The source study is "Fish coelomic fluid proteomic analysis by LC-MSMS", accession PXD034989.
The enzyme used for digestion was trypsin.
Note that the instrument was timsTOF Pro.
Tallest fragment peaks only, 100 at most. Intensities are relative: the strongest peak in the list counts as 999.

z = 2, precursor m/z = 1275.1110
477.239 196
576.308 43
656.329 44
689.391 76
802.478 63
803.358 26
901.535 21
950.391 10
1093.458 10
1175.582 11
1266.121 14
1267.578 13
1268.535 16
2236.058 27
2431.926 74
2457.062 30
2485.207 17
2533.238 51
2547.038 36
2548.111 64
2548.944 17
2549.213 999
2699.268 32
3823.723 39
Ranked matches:
- EALAAAEM(ox)NMDEIDQVILVGGSTR: 0.80
- EALAAAEMNM(ox)DEIDQVILVGGSTR: 0.05
Interpreted peaks, assuming the first: {"y5": 477.239, "y6": 576.308, "y7": 689.391, "y8": 802.478, "y9": 901.535, "y21": 2236.058, "b7": 656.329, "b8": 803.358, "precursor-H2O++": 1266.121, "precursor": 2549.213}